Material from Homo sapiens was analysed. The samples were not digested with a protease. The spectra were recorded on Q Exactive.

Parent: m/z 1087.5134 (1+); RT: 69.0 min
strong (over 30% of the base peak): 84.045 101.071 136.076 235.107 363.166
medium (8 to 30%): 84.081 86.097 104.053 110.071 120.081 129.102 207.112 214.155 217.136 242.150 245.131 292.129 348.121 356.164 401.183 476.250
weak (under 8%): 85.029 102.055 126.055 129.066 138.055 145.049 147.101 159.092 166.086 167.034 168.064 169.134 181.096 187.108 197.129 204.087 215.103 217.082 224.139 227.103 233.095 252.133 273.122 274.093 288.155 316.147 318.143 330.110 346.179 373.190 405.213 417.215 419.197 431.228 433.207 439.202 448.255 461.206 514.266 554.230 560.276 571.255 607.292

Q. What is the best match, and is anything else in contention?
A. AYQLMTDVF - 0.95

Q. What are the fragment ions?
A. 101.071: immonium Q, 363.166: b3, 235.107: b2, 84.045: immonium Q-NH3, 136.076: immonium Y, 207.112: a2, 86.097: immonium L/I, 476.250: b4, 104.053: immonium M, 348.121: internal MTD, 120.081: immonium F, 373.190: internal QLM, 405.213: internal YQL, 330.110: internal MTD-H2O, 461.206: internal LMTD, 607.292: b5, 166.086: y1, 448.255: a4, 346.179: internal LMT

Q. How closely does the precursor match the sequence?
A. We calculate m/z 1087.5129, so the error is +0.5 ppm.

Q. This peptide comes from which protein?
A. Pumilio homolog 2 (PUM2, Q8TB72), residues 767 to 775.

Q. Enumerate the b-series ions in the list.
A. b2, b3, b4 and b5.

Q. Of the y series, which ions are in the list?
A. y1.